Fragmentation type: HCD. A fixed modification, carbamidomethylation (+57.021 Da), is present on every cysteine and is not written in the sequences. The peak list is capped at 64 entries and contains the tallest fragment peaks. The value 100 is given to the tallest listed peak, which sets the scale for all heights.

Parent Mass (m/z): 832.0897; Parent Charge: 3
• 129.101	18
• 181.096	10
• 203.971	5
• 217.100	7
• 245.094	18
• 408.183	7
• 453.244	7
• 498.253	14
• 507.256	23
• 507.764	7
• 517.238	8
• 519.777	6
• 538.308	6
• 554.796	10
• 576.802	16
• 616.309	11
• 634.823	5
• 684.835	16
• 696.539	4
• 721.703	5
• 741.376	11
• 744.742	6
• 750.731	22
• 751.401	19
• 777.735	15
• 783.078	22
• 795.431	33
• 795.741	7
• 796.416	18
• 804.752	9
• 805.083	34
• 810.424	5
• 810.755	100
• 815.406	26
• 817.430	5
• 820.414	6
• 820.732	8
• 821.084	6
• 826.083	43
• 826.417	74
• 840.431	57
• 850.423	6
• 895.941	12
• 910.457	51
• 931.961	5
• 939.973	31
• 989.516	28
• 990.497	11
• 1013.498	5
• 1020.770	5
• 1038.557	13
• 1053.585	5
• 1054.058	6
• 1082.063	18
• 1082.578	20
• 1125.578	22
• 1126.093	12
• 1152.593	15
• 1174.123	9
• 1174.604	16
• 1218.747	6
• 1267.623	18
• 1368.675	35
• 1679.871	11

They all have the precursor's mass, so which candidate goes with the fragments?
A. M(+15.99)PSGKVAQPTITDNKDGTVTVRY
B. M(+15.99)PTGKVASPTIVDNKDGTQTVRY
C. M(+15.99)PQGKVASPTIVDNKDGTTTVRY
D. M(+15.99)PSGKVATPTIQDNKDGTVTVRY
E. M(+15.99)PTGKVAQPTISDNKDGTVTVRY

A, peptide M(+15.99)PSGKVAQPTITDNKDGTVTVRY. Matched b and y ion counts: 25 for A, 4 for B, 12 for C, 17 for D and 12 for E.

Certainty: 0.99
Peak identities: 810.755 -> prec-CH4SO^3+; 826.417 -> prec-NH3^3+; 840.431 -> y15^2+; 910.457 -> y8; 826.083 -> prec-H2O^3+; 1368.675 -> y12; 795.431 -> y7; 939.973 -> y17^2+; 989.516 -> y18^2+; 815.406 -> b8; 507.256 -> b10^2+; 1125.578 -> y21^2+; 783.078 -> y22^3+; 750.731 -> y21^3+; 751.401 -> b8-CH4SO; 1267.623 -> y11; 1082.063 -> y20^2+; 245.094 -> b2; 684.835 -> y12^2+; 576.802 -> y10^2+; 1152.593 -> y10; 498.253 -> b10-H2O^2+; 1038.557 -> y9; 895.941 -> y16-NH3^2+; 741.376 -> y13^2+; 616.309 -> b6; 1679.871 -> y15; 181.096 -> b2-CH4SO; 554.796 -> b11-H2O^2+; 1174.123 -> y22^2+; 517.238 -> b5; 217.100 -> a2; 453.244 -> b5-CH4SO; 850.423 -> b16^2+; 538.308 -> y4; 519.777 -> y9^2+; 1013.498 -> b10